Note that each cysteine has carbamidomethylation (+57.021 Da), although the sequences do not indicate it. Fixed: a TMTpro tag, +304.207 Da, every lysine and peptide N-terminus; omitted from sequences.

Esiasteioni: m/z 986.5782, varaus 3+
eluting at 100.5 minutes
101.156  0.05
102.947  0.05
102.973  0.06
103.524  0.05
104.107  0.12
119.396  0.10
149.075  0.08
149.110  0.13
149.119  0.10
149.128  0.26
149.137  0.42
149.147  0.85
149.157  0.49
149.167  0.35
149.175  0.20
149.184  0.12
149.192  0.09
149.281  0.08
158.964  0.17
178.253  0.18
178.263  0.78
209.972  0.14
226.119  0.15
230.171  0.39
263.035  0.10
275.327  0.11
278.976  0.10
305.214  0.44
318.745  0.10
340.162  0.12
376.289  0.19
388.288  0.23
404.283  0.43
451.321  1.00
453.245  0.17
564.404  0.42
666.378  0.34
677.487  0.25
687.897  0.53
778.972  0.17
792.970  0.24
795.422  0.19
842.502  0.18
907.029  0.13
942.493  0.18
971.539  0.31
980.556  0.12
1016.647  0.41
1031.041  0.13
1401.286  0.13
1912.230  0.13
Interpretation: VFDEFKPLVEEPQNLIK
Assignment confidence: almost certain
Modifications: only the fixed ones
Chemical formula: C120[13C]21H224N24[15N]6O37
Backbone bonds with an ion: 12 of 16
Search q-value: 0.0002
Protein match: Albumin (ALB, P02768)
Order not fixed by the main ion series: F2-D3, P7-L8, P12-N14
Identified fragments: int(PQ) at 226.12; cleaved tag at 305.21; int(PQN) at 340.16; a(1) at 376.29; b(1) at 404.28; y(1) at 451.32; int(PQNL) at 453.25; y(2) at 564.40; b(3) at 666.38; y(3) at 677.49; b(6)²⁺ at 687.90; b(8)²⁺ at 792.97; b(4) at 795.42; b(9)²⁺ at 842.50; b(10)²⁺ at 907.03; b(5) at 942.49; b(11)²⁺ at 971.54; y(6) at 1016.65

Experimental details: The biological source of the sample is Mus musculus. Experimental condition: material: heart. The sample was digested using trypsin. Instrument: Orbitrap Fusion Lumos (fragmentation by HCD).